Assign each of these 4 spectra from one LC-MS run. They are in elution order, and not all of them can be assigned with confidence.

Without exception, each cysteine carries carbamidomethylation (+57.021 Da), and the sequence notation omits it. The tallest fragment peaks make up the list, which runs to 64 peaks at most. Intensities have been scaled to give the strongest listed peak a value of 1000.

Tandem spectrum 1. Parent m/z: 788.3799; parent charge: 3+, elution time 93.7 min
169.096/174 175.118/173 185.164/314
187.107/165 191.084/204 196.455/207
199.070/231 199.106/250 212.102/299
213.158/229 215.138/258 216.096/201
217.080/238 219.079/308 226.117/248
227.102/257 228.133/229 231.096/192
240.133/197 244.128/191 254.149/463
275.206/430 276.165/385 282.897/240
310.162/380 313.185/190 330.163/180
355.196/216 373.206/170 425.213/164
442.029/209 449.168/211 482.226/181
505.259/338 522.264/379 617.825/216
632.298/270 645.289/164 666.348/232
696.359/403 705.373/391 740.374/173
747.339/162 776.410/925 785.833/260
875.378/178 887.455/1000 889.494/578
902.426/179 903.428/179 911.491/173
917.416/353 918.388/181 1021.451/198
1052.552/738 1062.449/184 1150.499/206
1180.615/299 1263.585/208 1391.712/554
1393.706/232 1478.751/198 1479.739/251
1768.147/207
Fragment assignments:
y2 +KK: 275.206
y4 +DD: 505.259
y6 +TV: 705.373
y7 +A: 776.410
y8 +L: 889.494
y9 +Y: 1052.552
y11 +GA: 1180.615
y13 +PN: 1391.712
y13 2+: 696.359
y14 +S: 1478.751
b4: 373.206
y3-NH3 2+: 187.107
y4-H2O 2+: 244.128
b3-H2O: 254.149
b4-H2O: 355.196
int TEM[Oxidation]A: 449.168
Hits:
1) GTITEM[Oxidation]AYSPNGAYLATVDDKK with an M+2 precursor, 90%
Bonds covered: 10 of 21

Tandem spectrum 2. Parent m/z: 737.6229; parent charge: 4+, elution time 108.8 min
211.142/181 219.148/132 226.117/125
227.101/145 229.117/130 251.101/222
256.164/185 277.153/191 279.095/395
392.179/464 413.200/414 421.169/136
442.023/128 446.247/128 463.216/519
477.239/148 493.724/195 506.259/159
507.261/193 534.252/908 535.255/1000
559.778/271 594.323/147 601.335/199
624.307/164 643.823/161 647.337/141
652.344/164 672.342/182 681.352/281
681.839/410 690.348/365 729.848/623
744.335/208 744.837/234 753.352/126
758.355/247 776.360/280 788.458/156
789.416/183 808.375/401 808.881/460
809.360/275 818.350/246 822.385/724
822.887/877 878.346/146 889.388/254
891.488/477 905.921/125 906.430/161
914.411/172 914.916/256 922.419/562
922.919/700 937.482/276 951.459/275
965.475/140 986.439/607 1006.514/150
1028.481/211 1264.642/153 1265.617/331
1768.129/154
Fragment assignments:
y6: 594.323
y9 +PTV: 891.488
y9 2+: 446.247
y10 +D: 1006.514
y13 2+ +PSL: 652.344
b9 2+: 559.778
b11 2+ +PA: 643.823
b13 2+ +GD: 729.848
b14 2+ +G: 758.355
b15 2+ +Q: 822.385
b19 2+: 1028.481
y5-NH3: 506.259
y19-NH3 2+: 906.430
b17-NH3 2+: 905.921
int PAG: 226.117
int PSLD: 413.200
y5-NH3 iso1: 507.261
b15 2+ iso1: 822.887
Hits:
1) SRDYTRPELPAGDGQPSLDPTVAAAFSK with an M+1 precursor, 90%
Bonds covered: 8 of 27

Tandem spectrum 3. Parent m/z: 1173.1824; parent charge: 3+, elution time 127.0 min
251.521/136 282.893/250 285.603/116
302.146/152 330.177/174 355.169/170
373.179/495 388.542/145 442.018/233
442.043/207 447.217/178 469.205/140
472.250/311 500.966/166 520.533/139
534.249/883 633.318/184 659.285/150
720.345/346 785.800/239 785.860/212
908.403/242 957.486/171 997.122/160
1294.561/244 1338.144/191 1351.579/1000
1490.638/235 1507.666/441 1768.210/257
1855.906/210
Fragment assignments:
y4: 447.217
y5 +S: 534.249
y6 +V: 633.318
y7 +S: 720.345
y9 +GM: 908.403
y13: 1294.561
y14 +G: 1351.579
y16 +GV: 1507.666
b3 +N[Deamidated]TR: 373.179
b4 +V: 472.250
y16-NH3: 1490.638
b3-H2O: 355.169
Hits:
1) N[Deamidated]TRVSYASDGLDGM[Oxidation]AGSFYGVGGTNNGMSVSGNEK with an M+1 precursor, 80%
2) NTRVSYASDGLDGM[Oxidation]AGSFYGVGGTNNGMSVSGNEK with an M+2 precursor, 10%

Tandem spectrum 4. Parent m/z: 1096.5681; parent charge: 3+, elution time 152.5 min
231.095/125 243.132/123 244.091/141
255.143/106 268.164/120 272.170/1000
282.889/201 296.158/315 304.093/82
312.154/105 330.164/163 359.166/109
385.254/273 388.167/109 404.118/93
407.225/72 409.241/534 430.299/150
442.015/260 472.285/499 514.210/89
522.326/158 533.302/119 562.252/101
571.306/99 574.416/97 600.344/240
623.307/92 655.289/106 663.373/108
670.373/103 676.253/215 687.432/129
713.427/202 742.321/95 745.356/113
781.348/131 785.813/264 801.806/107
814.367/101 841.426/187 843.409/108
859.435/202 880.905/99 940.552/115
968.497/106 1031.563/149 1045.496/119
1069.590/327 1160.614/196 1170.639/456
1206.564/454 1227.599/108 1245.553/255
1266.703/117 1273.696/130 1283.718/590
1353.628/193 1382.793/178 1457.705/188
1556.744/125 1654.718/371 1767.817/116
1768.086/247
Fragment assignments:
y2 +PR: 272.170
y3 +L: 385.254
y4 +S: 472.285
y5 +Q: 600.344
y6 +L: 713.427
y8 +NL: 940.552
y9 +E: 1069.590
y10 +T: 1170.639
y11 +L: 1283.718
y12 +V: 1382.793
b3 +LTD: 330.164
b8: 859.435
b10 +GE: 1045.496
y2-NH3: 255.143
y11-NH3: 1266.703
b3-H2O: 312.154
b8-H2O: 841.426
int CEN: 404.118
Hits:
1) LTDLTDSIGECENLTELVLTENLLQSLPR with an M+1 precursor, 90%
Bonds covered: 13 of 28

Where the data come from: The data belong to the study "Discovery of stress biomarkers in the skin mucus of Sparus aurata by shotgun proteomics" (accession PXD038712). The sample was obtained from Sparus aurata. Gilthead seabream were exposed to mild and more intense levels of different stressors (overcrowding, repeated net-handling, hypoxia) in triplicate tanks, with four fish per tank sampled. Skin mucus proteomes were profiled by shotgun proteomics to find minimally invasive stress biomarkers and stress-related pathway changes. Recorded for this sample: material: skin mucus; treatment: repeated net-handling. Protease for the digest: trypsin. Instrument = Q Exactive.